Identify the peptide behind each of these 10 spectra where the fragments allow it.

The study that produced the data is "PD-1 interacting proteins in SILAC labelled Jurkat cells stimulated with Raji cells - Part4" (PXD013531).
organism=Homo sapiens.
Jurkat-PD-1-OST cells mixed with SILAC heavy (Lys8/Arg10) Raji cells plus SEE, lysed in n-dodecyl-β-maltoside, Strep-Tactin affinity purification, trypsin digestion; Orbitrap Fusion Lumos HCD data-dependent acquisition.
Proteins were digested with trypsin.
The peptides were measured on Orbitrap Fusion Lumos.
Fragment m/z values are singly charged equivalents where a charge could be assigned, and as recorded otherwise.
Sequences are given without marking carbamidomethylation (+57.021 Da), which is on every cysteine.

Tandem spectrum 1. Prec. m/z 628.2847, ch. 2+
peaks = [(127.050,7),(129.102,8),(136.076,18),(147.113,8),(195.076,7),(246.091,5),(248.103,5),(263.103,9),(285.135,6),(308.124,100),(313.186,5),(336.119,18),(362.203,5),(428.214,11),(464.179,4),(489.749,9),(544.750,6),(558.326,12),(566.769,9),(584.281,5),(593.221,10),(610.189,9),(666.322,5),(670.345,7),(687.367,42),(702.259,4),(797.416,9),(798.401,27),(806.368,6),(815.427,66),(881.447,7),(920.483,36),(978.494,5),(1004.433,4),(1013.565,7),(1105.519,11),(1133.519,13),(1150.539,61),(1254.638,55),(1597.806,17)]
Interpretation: TDEMLHTDQR(+10) (prob. 0.25) or none of these (prob. 0.75)
Annotated peaks:
313.19  y2
428.21  y3
666.32  y5

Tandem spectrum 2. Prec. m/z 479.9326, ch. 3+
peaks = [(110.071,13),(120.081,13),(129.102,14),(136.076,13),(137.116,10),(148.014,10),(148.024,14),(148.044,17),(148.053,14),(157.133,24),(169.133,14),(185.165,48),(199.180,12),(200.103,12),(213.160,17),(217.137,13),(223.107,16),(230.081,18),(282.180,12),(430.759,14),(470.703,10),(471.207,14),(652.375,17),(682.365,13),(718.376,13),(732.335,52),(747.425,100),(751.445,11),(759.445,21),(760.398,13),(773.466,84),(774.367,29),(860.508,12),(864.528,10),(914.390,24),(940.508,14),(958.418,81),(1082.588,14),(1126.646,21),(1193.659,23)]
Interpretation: LMNSQLVTTEK(+8)R(+10) (prob. 0.60) or none of these (prob. 0.40)
Annotated peaks:
217.14  a2
652.38  y5
751.45  y6
864.53  y7
1193.66  y10

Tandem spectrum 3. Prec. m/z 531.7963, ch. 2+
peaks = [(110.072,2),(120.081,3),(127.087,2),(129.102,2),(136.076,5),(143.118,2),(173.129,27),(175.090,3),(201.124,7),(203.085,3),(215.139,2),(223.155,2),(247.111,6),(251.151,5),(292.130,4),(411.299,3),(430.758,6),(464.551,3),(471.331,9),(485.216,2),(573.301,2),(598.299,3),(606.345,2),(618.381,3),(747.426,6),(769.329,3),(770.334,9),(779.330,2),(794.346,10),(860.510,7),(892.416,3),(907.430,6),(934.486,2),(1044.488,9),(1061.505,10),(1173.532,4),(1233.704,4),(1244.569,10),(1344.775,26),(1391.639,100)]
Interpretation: AMIEVINHK(+8) (prob. 0.55) or none of these (prob. 0.45)
Annotated peaks:
110.07  imm(H)
175.09  a2
203.09  b2
430.76  y7²⁺
618.38  y5
747.43  y6
860.51  y7

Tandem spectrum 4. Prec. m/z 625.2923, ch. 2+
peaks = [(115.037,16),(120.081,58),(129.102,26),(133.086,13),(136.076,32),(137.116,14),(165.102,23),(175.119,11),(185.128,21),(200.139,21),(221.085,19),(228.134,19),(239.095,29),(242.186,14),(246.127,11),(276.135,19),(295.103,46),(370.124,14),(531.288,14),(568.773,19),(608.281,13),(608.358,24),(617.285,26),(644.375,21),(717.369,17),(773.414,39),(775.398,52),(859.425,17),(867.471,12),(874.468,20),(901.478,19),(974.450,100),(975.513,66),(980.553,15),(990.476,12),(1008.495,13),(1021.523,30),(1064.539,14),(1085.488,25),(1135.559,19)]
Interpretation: FQDSDMLEVR(+10) (prob. 0.45) or none of these (prob. 0.55)
Annotated peaks:
120.08  imm(F)
185.13  y1
276.14  b2
859.43  y7
974.45  y8
1085.49  y9-NH3

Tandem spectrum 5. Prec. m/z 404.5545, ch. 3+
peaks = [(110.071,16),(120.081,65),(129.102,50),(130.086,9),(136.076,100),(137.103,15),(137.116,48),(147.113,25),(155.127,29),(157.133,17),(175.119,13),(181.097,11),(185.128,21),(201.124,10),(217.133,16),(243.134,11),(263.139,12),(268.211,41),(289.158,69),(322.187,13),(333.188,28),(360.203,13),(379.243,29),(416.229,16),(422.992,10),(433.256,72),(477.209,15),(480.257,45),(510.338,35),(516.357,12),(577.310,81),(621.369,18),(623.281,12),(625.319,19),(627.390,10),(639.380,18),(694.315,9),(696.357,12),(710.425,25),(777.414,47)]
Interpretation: YK(+8)DGTELELK(+8) (prob. 0.85) or none of these (prob. 0.15)
Formula: C41[13C]12H86N8[15N]4O19
Residues the ladder does not order: Y1-T5, L7-E8
Annotated peaks:
136.08  imm(Y)
137.12  y1-H2O
155.13  y1
268.21  y2
379.24  y3-H2O
510.34  y4
621.37  y5-H2O
639.38  y5

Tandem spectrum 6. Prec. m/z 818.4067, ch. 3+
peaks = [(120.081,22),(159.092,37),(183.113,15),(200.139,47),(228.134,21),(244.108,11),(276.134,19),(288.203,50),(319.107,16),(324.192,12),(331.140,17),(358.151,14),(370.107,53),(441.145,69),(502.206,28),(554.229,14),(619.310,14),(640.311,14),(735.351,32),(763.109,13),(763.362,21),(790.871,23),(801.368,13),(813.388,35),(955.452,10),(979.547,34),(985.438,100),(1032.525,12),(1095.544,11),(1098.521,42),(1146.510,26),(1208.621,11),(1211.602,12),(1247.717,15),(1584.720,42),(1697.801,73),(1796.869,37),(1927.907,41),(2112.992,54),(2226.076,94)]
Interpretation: QVLGQMVIDEELLGDGHSYSPR(+10) (prob. 0.99)
Formula: C99[13C]6H167N25[15N]4O36S
Residues the ladder does not order: Q1-V2, G4-Q5, G14-D15, G16-H17, S18-R22
Annotated peaks:
200.14  a2
228.13  b2
324.19  b3-NH3
619.31  y5
640.31  b6-NH3
735.35  y13²⁺
813.39  y7
955.45  y17-H2O²⁺
985.44  y9
1095.54  b10-H2O
1098.52  y10
1211.60  y11
1584.72  y14
1697.80  y15
1796.87  y16
1927.91  y17
2112.99  y19
2226.08  y20

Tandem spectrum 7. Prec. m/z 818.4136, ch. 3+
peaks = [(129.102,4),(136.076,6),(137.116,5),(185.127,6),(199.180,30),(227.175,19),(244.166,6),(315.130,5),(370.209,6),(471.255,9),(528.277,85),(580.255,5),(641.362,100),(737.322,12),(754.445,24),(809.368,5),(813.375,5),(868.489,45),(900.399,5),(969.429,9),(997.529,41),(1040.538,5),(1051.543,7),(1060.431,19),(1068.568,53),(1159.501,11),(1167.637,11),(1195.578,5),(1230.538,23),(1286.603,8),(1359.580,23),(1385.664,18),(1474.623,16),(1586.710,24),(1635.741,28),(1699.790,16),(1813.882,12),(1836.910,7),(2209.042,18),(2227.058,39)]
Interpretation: ILPWHAGTYSCVAENILGTGQR(+10) (prob. 0.99)
Formula: C102[13C]6H167N27[15N]4O32S
Residues the ladder does not order: P3-C11, G20-Q21
Annotated peaks:
136.08  imm(Y)
185.13  y1
199.18  a2
227.18  b2
315.13  int AEN
370.21  y3
471.26  y4
528.28  y5
641.36  y6
754.45  y7
868.49  y8
997.53  y9
1051.54  y10-NH3
1068.57  y10
1167.64  y11
1286.60  b11
1385.66  b12
1699.79  b15
2209.04  y20-H2O
2227.06  y20

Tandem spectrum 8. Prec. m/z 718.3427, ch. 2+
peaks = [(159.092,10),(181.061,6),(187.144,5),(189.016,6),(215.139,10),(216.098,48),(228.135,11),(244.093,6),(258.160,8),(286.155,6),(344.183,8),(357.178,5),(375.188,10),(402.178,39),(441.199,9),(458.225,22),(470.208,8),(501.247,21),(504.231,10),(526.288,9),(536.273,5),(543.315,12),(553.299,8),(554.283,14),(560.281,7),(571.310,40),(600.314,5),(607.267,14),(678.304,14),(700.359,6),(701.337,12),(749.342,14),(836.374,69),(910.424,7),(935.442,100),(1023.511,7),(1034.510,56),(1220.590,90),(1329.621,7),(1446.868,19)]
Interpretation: not identified

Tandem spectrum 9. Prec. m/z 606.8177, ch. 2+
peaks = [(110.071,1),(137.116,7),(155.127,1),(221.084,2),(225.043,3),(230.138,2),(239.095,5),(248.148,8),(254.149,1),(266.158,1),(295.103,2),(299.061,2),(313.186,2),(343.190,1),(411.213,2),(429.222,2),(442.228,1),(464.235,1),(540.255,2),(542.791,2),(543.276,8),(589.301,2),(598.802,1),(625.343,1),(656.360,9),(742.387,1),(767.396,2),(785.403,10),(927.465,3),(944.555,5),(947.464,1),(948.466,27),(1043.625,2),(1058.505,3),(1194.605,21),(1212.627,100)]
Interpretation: R(+10)NSVFQQGMK(+8) (prob. 0.65) or none of these (prob. 0.35)
Annotated peaks:
137.12  y1-H2O
155.13  y1
343.19  y3
464.24  b8²⁺
742.39  b6
927.47  b8
1058.51  b9
1212.63  p

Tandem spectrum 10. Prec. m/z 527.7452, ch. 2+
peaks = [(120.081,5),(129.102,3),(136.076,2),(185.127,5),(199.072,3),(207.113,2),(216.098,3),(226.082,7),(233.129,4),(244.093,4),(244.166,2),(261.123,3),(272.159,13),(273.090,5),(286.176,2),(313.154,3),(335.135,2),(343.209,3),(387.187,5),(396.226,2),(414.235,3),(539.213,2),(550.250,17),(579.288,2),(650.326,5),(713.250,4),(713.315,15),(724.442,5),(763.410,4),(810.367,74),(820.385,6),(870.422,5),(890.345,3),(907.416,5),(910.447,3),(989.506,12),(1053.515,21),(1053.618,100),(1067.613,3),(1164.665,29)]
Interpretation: FSDTQYQR(+10) (prob. 0.65) or none of these (prob. 0.35)
Annotated peaks:
120.08  imm(F)
136.08  imm(Y)
185.13  y1
207.11  a2
820.39  y6
907.42  y7